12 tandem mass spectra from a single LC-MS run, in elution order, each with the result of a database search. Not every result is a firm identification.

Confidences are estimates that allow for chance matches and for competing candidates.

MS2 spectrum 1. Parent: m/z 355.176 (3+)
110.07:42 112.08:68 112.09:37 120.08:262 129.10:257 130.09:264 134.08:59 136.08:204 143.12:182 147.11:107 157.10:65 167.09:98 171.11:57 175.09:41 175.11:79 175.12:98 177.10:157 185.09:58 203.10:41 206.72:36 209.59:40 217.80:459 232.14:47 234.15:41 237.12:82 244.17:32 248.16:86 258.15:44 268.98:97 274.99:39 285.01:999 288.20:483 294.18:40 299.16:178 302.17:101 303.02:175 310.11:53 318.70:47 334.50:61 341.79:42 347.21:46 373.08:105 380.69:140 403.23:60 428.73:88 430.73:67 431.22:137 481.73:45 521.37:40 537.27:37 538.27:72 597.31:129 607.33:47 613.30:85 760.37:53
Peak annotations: [(175.12, "y1 +R"), (288.20, "y2 +L"), (403.23, "y3 +D"), (597.31, "y4 +H[Carbamidomethyl]"), (299.16, "y4^2"), (760.37, "y5 +Y"), (380.69, "y5^2"), (431.22, "y6^2 +T"), (481.73, "y7^2 +T"), (203.10, "b2 +TT"), (185.09, "b2-H2O"), (175.11, "a2"), (110.07, "immonium H"), (112.09, "immonium R-NH3"), (136.08, "immonium Y")]
Best hit: TTTYH[Carbamidomethyl]DLR
Confidence: 75%

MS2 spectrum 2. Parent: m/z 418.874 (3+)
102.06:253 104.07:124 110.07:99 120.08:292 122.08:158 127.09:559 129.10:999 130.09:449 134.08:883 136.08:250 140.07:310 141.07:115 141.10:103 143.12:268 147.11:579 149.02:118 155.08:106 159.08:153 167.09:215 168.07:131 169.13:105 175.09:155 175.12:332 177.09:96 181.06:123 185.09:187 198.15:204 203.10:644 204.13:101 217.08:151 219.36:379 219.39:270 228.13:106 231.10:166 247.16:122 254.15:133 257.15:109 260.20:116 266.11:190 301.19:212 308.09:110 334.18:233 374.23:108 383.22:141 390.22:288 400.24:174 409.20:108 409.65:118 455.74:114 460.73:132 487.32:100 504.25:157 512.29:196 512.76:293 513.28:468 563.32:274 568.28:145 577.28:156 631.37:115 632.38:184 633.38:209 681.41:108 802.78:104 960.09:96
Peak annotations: [(147.11, "y1 +K"), (260.20, "y2 +L"), (374.23, "y3 +N"), (487.32, "y4 +I"), (681.41, "y5 +H[Carbamidomethyl]"), (455.74, "y7^2 +ND"), (512.76, "y8^2 +N"), (577.28, "y9^2 +E"), (231.10, "b2 +TE"), (129.10, "y1-H2O"), (130.09, "y1-NH3"), (504.25, "y8-NH3^2"), (568.28, "y9-H2O^2"), (203.10, "a2"), (102.06, "immonium E"), (110.07, "immonium H")]
Best hit: TENNDH[Carbamidomethyl]INLK
Confidence: 75%

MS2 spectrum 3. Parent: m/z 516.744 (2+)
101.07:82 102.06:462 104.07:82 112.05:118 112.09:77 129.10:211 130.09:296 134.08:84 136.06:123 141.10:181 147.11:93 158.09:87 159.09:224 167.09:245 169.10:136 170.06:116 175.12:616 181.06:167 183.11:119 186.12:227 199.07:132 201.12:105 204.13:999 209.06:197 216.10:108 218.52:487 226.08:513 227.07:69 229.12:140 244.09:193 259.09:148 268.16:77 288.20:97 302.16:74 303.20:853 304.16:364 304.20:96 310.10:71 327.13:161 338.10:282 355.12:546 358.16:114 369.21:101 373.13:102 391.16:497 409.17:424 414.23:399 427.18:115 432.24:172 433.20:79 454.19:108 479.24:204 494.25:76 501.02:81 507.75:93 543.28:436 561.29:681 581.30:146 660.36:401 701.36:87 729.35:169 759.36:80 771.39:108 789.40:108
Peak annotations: [(147.11, "y1 +K"), (432.24, "y3 +E[Carbamidomethyl]V"), (561.29, "y4 +E"), (660.36, "y5 +V"), (789.40, "y6 +E"), (244.09, "b2 +EN"), (373.13, "b3 +E"), (129.10, "y1-H2O"), (130.09, "y1-NH3"), (414.23, "y3-H2O"), (543.28, "y4-H2O"), (771.39, "y6-H2O"), (226.08, "b2-H2O"), (227.07, "b2-NH3"), (355.12, "b3-H2O"), (454.19, "b4-H2O"), (102.06, "a1"), (216.10, "a2")]
Best hit: ENEVEE[Carbamidomethyl]VK
Confidence: 25%
Competing matches: ENEVEEVK[Carbamidomethyl] (15%)
Too few site-determining ions to place the modification firmly.

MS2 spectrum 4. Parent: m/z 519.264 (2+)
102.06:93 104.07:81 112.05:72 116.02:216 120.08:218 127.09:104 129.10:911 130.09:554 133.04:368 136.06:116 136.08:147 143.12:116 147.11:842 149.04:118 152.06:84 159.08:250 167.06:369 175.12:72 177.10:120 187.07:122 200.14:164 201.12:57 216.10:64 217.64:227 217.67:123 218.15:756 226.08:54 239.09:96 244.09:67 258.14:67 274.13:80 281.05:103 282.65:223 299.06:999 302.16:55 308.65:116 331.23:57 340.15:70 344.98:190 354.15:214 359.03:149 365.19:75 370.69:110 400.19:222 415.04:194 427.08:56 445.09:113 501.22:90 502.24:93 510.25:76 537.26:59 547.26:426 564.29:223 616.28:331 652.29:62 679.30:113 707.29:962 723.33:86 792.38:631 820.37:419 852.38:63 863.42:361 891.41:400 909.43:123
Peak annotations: [(147.11, "y1 +K"), (218.15, "y2 +A"), (331.23, "y3 +I"), (400.19, "b3 +RGE[Carbamidomethyl]"), (547.26, "b4 +F"), (274.13, "b4^2"), (707.29, "b5 +C[Carbamidomethyl]"), (354.15, "b5^2"), (820.37, "b6 +I"), (891.41, "b7 +A"), (129.10, "y1-H2O"), (130.09, "y1-NH3"), (200.14, "y2-H2O"), (201.12, "y2-NH3"), (679.30, "a5"), (792.38, "a6"), (863.42, "a7"), (510.25, "p-H2O^2"), (120.08, "immonium F"), (133.04, "immonium C(cam)")]
Best hit: RGE[Carbamidomethyl]FC[Carbamidomethyl]IAK
Confidence: 35%
Competing matches: [Carbamidomethyl]-RGEFC[Carbamidomethyl]IAK (35%)
Too few site-determining ions to place the modification firmly.

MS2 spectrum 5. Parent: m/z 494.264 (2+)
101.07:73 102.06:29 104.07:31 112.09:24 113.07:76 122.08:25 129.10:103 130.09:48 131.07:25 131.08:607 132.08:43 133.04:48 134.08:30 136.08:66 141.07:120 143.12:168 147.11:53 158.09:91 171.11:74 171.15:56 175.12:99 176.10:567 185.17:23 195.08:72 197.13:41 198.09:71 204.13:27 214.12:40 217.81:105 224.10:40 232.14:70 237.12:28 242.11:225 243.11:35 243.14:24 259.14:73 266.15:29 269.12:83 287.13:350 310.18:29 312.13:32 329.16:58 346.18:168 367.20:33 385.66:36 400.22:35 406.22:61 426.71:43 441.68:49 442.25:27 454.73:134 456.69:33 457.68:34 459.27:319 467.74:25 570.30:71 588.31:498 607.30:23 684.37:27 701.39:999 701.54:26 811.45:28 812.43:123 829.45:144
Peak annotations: [(175.12, "y1 +R"), (232.14, "y2 +G"), (346.18, "y3 +N"), (459.27, "y4 +I"), (588.31, "y5 +E"), (701.39, "y6 +L"), (829.45, "y7 +Q"), (287.13, "b2 +[Carbamidomethyl]-TQ"), (400.22, "b3 +L"), (158.09, "y1-NH3"), (329.16, "y3-NH3"), (442.25, "y4-NH3"), (570.30, "y5-H2O"), (684.37, "y6-NH3"), (812.43, "y7-NH3"), (406.22, "y7-H2O^2"), (269.12, "b2-H2O"), (131.08, "a1"), (259.14, "a2"), (243.14, "internal LE"), (101.07, "immonium Q"), (102.06, "immonium E"), (112.09, "immonium R-NH3")]
Best hit: [Carbamidomethyl]-TQLEINGR
Confidence: 85%
Molecular formula: C40H70N14O15; Calculated mass: 986.5145 Da; Explained intensity: 59%

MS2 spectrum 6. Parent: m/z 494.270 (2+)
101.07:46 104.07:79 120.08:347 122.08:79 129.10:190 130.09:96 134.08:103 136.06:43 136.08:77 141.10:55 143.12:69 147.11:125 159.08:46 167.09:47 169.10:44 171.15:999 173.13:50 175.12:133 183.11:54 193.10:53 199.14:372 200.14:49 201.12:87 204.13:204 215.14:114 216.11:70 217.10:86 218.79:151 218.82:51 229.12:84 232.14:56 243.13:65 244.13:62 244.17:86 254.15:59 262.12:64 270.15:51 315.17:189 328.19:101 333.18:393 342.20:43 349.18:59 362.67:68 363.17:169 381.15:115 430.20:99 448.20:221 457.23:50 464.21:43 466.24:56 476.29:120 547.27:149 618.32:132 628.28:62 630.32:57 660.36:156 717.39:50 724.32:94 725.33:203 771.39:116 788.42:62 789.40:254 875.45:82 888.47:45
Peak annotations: [(147.11, "y1 +K"), (333.18, "y2 +E[Carbamidomethyl]"), (448.20, "y3 +D"), (547.27, "y4 +V"), (660.36, "y5 +I"), (789.40, "y6 +E"), (888.47, "y7 +V"), (199.14, "b2 +VV"), (328.19, "b3 +E"), (129.10, "y1-H2O"), (130.09, "y1-NH3"), (315.17, "y2-H2O"), (771.39, "y6-H2O"), (171.15, "a2"), (201.12, "internal VE-CO"), (215.14, "internal EI-CO"), (229.12, "internal VE"), (243.13, "internal EI"), (342.20, "internal VEI"), (457.23, "internal EIVD")]
Best hit: VVEIVDE[Carbamidomethyl]K
Confidence: 75%

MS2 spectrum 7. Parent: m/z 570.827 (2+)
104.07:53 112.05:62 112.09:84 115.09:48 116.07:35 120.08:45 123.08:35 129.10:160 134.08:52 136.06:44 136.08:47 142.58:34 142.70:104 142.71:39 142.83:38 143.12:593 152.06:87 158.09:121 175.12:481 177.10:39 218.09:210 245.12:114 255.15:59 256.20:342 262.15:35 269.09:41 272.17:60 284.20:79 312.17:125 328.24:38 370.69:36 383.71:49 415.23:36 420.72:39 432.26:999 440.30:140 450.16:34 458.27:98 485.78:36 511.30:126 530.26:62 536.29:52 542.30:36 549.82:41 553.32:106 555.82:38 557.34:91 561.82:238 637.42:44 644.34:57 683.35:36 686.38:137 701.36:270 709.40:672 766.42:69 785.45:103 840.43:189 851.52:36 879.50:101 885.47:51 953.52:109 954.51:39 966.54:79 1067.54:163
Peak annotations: [(175.12, "y1 +R"), (262.15, "y2 +S"), (432.26, "y4 +GL"), (644.34, "y6 +PD"), (701.36, "y7 +G"), (485.78, "y9^2 +LR"), (284.20, "b2 +[Carbamidomethyl]-IL"), (440.30, "b3 +R"), (709.40, "b6 +GPD"), (766.42, "b7 +G"), (383.71, "b7^2"), (879.50, "b8 +L"), (966.54, "b9 +S"), (158.09, "y1-NH3"), (245.12, "y2-NH3"), (415.23, "y4-NH3"), (530.26, "y5-NH3"), (683.35, "y7-H2O"), (840.43, "y8-NH3"), (420.72, "y8-NH3^2"), (953.52, "y9-NH3"), (143.12, "a1"), (256.20, "a2"), (561.82, "p-H2O^2"), (112.09, "immonium R-NH3")]
Best hit: [Carbamidomethyl]-ILRGPDGLSR
Confidence: 85%
Molecular formula: C48H85N17O15; Calculated mass: 1139.6411 Da; Explained intensity: 65%

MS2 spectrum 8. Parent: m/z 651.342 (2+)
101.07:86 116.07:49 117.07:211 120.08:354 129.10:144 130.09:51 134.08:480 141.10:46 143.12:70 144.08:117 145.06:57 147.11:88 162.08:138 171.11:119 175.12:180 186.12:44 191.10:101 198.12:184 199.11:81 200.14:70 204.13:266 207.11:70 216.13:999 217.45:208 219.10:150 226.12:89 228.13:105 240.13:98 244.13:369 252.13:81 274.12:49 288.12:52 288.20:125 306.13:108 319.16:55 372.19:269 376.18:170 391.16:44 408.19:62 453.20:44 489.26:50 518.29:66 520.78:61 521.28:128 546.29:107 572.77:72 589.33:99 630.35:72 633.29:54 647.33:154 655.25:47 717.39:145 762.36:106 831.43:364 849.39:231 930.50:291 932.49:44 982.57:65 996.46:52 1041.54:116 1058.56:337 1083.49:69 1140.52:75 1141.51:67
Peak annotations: [(175.12, "y1 +R"), (288.20, "y2 +L"), (518.29, "y4 +TE"), (589.33, "y5 +A"), (717.39, "y7 +GA"), (831.43, "y8 +N"), (930.50, "y9 +V"), (1058.56, "y10 +Q"), (145.06, "b1 +[Carbamidomethyl]-S"), (244.13, "b2 +V"), (372.19, "b3 +Q"), (1041.54, "y10-NH3"), (520.78, "y10-H2O^2"), (521.28, "y10-NH3^2"), (226.12, "b2-H2O"), (996.46, "b10-H2O"), (117.07, "a1"), (216.13, "a2"), (200.14, "internal VQ-CO"), (228.13, "internal VQ"), (101.07, "immonium Q")]
Best hit: [Carbamidomethyl]-SVQVNGAATELR
Confidence: 80%

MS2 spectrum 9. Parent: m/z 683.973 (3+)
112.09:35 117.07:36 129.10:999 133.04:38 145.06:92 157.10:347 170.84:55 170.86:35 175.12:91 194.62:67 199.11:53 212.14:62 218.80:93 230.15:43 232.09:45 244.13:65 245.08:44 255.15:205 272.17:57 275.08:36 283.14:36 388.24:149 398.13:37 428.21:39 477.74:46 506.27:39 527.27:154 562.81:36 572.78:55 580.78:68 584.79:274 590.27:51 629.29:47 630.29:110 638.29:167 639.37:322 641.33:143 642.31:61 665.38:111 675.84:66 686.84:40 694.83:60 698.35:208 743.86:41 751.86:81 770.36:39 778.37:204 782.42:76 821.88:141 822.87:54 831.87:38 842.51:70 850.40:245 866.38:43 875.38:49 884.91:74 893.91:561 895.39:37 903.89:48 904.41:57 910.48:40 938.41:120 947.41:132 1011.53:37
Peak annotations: [(175.12, "y1 +R"), (388.24, "y3 +GR"), (194.62, "y3^2"), (580.78, "y10^2"), (638.29, "y11^2 +D"), (694.83, "y12^2 +I"), (751.86, "y13^2 +N"), (831.87, "y14^2 +C[Carbamidomethyl]"), (875.38, "y15^2 +S"), (903.89, "y16^2 +G"), (947.41, "y17^2 +S"), (157.10, "b2 +GV"), (244.13, "b3 +S"), (629.29, "y11-H2O^2"), (822.87, "y14-H2O^2"), (866.38, "y15-H2O^2"), (283.14, "b4-H2O"), (129.10, "a2"), (232.09, "internal SGS"), (112.09, "immonium R-NH3"), (133.04, "immonium C(cam)")]
Best hit: GVSGSC[Carbamidomethyl]NIDVVC[Carbamidomethyl]P[Oxidation]EGDGRR
Confidence: 65%

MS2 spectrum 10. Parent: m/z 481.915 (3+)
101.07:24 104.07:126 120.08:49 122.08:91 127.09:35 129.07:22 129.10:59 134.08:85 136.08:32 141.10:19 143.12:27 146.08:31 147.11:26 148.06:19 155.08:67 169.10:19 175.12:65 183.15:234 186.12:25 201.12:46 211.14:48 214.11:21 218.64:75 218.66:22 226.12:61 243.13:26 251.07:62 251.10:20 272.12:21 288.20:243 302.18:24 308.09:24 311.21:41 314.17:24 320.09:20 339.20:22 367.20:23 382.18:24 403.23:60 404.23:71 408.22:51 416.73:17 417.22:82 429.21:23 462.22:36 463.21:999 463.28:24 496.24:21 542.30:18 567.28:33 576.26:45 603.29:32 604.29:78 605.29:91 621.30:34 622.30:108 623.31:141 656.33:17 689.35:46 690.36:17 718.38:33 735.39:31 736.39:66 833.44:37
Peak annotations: [(148.06, "y1 +E"), (462.22, "y3 +KE[Carbamidomethyl]"), (576.26, "y4 +N"), (689.35, "y5 +L"), (272.12, "b3 +EAA"), (656.33, "b7"), (367.20, "b4-H2O"), (496.24, "b5-H2O"), (567.28, "b6-H2O")]
Best hit: EAALEAAVLNKE[Carbamidomethyl]E
Confidence: 30%
Competing matches: EAALEAAVLNKEE[Carbamidomethyl] (5%); EAALEAAVLNK[Carbamidomethyl]EE (5%)
Too few site-determining ions to place the modification firmly.

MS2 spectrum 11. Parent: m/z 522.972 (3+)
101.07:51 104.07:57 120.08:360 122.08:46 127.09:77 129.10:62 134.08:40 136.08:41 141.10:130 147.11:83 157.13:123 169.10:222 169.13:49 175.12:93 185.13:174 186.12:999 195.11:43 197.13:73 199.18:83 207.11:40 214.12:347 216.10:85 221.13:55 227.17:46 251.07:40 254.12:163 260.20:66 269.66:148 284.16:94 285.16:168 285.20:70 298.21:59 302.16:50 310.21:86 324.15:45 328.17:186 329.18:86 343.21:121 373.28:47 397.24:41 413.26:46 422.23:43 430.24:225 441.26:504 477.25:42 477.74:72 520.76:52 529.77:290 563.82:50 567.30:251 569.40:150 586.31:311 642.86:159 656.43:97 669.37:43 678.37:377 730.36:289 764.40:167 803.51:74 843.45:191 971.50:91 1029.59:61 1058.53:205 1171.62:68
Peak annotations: [(147.11, "y1 +K"), (260.20, "y2 +I"), (373.28, "y3 +I"), (569.40, "y5 +PV"), (285.20, "y5^2"), (656.43, "y6 +S"), (803.51, "y7 +F"), (1029.59, "y9 +PE"), (563.82, "y10^2 +P"), (328.17, "b2 +[Carbamidomethyl]-NR"), (441.26, "b3 +L"), (221.13, "b3^2"), (269.66, "b4^2 +P"), (764.40, "b6 +PE"), (129.10, "y1-H2O"), (413.26, "a3"), (284.16, "internal SPV"), (310.21, "internal PVI"), (324.15, "internal PPE"), (397.24, "internal SPVI"), (120.08, "immonium F")]
Best hit: [Carbamidomethyl]-NRLPPEFSPVIIK
Confidence: 70%

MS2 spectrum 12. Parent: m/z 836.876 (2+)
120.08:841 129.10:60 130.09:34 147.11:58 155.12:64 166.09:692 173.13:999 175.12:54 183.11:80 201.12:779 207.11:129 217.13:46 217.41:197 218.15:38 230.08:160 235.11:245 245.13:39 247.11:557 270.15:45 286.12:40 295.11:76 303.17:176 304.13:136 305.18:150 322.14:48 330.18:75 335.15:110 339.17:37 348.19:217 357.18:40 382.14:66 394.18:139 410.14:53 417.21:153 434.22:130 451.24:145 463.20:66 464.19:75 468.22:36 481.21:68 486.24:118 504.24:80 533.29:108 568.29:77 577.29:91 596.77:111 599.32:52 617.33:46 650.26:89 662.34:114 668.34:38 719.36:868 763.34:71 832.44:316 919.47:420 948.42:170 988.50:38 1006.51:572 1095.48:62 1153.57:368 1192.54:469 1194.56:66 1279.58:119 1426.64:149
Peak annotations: [(175.12, "y1 +R"), (335.15, "y2 +C[Carbamidomethyl]"), (464.19, "y3 +E"), (650.26, "y4 +E[Carbamidomethyl]"), (763.34, "y5 +I"), (948.42, "y7 +GQ"), (1095.48, "y8 +F"), (1192.54, "y9 +P"), (596.77, "y9^2"), (1279.58, "y10 +S"), (1426.64, "y11 +F"), (247.11, "b2 +VM[Oxidation]"), (394.18, "b3 +F"), (481.21, "b4 +S"), (183.11, "b2-CH4SO"), (330.18, "b3-CH4SO"), (417.21, "b4-CH4SO"), (463.20, "b4-H2O"), (382.14, "internal M[Oxidation]FS"), (120.08, "immonium F")]
Best hit: VM[Oxidation]FSPFGQIE[Carbamidomethyl]EC[Carbamidomethyl]R
Confidence: 70%

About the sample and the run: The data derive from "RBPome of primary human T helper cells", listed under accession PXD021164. The sample material stems from Homo sapiens. Experimental condition: material: CD4+ T helper cells (TH0 culture); treatment: UV crosslinking; extract: oligo-dT RNA interactome capture eluate, RNase treated. Digestion enzyme: trypsin. Acquired on Q Exactive HF with HCD.